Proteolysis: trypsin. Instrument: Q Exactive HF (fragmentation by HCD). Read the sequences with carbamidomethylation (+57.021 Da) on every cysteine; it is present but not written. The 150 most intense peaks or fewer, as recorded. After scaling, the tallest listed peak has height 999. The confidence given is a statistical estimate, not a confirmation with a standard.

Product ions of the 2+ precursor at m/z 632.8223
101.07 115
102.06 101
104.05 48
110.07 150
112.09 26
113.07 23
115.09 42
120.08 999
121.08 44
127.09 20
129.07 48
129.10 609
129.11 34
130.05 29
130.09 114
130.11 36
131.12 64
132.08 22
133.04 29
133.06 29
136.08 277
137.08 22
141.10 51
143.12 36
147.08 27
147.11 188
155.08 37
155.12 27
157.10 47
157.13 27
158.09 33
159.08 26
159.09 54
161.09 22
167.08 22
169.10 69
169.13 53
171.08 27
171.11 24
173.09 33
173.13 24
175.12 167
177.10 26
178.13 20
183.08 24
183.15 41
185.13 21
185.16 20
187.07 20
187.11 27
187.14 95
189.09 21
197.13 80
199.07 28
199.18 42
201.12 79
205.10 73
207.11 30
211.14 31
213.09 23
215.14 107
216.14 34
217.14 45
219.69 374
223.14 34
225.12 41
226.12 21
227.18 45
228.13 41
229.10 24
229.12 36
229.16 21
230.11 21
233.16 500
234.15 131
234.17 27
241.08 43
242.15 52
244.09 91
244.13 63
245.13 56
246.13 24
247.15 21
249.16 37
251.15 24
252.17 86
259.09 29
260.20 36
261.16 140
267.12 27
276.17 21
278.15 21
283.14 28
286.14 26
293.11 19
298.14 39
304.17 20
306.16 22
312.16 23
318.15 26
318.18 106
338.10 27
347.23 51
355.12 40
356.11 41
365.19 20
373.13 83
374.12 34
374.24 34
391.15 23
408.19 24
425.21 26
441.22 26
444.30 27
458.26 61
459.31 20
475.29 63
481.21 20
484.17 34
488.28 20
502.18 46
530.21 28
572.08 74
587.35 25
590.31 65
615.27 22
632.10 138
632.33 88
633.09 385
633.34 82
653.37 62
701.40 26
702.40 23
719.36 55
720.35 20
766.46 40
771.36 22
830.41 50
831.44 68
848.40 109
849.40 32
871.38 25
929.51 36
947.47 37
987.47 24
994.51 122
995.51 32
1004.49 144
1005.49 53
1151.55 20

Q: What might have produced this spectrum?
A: LFGVEEDQISK
Assignment confidence: 0.99

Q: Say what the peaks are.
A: y1+ +K (147.11) | y2+ +S (234.15) | y3+ +I (347.23) | y4+ +Q (475.29) | y5+ +D (590.31) | y6+ +E (719.36) | y7+ +E (848.40) | y8+ +V (947.47) | y9+ +G (1004.49) | y10+ +F (1151.55) | b2+ +LF (261.16) | b3+ +G (318.18) | y1-H2O+ (129.10) | y1-NH3+ (130.09) | y2-H2O+ (216.14) | y4-NH3+ (458.26) | y9-NH3+ (987.47) | a2+ (233.16) | int(GVE) (286.14) | int(FGV) (304.17) | int(EDQ-H2O) (355.12) | int(EED-H2O) (356.11) | int(EDQ) (373.13) | int(EED) (374.12) | int(EEDQ) (502.18) | immonium Q (101.07) | immonium E (102.06) | immonium F (120.08) | immonium F isotope (121.08) | a2+ isotope (234.17) | y7+ isotope (849.40) | y9+ isotope (1005.49)